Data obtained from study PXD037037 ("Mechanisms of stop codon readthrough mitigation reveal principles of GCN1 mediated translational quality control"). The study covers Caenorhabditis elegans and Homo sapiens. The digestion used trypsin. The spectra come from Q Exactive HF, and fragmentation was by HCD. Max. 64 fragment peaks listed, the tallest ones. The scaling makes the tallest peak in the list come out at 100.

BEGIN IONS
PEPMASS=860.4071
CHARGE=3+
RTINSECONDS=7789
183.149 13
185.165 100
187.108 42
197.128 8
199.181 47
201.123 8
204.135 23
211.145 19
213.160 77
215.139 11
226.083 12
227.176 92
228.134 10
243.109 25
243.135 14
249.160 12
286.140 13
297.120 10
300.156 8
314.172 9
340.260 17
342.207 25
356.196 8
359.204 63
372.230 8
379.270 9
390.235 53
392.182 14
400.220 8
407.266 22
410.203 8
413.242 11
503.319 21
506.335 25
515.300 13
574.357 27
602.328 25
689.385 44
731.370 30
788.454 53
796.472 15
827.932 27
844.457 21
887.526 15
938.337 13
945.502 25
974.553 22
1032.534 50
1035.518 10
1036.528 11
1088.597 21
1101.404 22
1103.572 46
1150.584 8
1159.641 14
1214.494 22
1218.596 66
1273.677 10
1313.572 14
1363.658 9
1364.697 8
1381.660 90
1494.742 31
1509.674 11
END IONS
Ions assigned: [(185.165, "a2"), (187.108, "y2-NH3"), (204.135, "y2"), (213.160, "b2"), (228.134, "internal-GGL"), (286.140, "internal-GLD"), (300.156, "internal-DAL"), (314.172, "internal-LEA"), (342.207, "b3"), (390.235, "y3"), (400.220, "internal-NSVV"), (413.242, "b4"), (503.319, "y4"), (574.357, "y5"), (689.385, "y6"), (788.454, "y7"), (887.526, "y8"), (974.553, "y9"), (1088.597, "y10"), (1159.641, "y11"), (1273.677, "y12")]
Best candidate: VLEAGGLDC(+57.02)DM(+15.99)ENANSVVDALK(+58.01)GK
Estimated confidence: 75%